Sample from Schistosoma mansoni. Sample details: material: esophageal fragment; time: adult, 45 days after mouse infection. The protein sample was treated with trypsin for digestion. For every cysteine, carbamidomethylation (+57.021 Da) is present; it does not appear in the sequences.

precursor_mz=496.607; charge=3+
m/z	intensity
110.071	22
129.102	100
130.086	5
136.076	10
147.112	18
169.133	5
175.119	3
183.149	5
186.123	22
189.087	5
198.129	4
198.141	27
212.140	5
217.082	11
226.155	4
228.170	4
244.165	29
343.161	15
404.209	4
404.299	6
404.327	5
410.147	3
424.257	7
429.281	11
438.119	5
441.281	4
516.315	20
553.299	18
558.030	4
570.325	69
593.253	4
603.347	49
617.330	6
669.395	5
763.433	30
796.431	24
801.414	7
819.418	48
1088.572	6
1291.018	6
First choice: KVVNEVSESSGKPK, 0.99
Calculated monoisotopic mass: 1486.7991 Da
Intensity explained: 72%
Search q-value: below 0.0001
Measured neutral mass: 1486.799 Da
Order taken from the database: K1-V2, V3-N4, S7-E8, G11-K12
Assigned peaks: 147.112 [y1+ +K], 244.165 [y2+ +P], 429.281 [y4+ +GK], 516.315 [y5+ +S], 603.347 [y6+ +S], 819.418 [y8+ +SE], 228.170 [b2+ +KV], 441.281 [b4+ +VN], 570.325 [b5+ +E], 669.395 [b6+ +V], 129.102 [y1-H2O+], 130.086 [y1-NH3+], 226.155 [y2-H2O+], 801.414 [y8-H2O+], 424.257 [b4-NH3+], 212.140 [b4-H2O++], 553.299 [b5-NH3+], 186.123 [int. GK], 189.087 [int. SE-CO], 217.082 [int. SE], 343.161 [int. VNE]